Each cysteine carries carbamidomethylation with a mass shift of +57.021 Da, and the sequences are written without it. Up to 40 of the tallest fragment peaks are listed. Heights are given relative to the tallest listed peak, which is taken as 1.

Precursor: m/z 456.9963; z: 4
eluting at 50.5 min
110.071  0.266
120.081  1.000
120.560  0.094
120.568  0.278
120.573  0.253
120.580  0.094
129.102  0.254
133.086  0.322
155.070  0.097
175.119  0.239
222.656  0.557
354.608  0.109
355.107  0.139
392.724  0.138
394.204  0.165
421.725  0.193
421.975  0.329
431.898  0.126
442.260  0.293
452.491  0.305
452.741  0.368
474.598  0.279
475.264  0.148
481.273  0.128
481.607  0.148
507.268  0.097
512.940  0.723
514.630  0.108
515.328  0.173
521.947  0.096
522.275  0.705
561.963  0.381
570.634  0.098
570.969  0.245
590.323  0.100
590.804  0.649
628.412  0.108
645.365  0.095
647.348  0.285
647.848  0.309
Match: [Formyl]-LFDKIHCVNPEIRR
Reliability: 75%
Also possible: LFDK[Formyl]IHCVNPEIRR, 10%; none of these, 15%
These differ only in where the modification sits.
Protein match: Chromosome condensation protein dpy-27 (dpy-27, P48996)
Fragment assignments, taking the likeliest candidate: 110.071 -> imm(H), 120.081 -> imm(F), 175.119 -> y1+, 222.656 -> y3++, 392.724 -> y6++, 394.204 -> y9+++, 421.725 -> y13++++, 421.975 -> y13++++ isotope, 431.898 -> y10+++, 442.260 -> y7++, 452.491 -> precursor-H2O++++, 452.741 -> precursor-NH3++++, 474.598 -> y11+++, 512.940 -> y12+++, 522.275 -> y8++, 561.963 -> y13+++, 590.804 -> y9++, 645.365 -> b5+, 647.348 -> y10++, 647.848 -> y10++ isotope

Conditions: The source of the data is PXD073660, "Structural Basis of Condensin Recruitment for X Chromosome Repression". The sample was taken from Caenorhabditis elegans. Sample details: treatment: BS3 cross-linking; dose: 0.5 mM BS3; extract: in-gel trypsin digest of cross-linked bands. Protease used: trypsin. Which instrument? Orbitrap Ascend.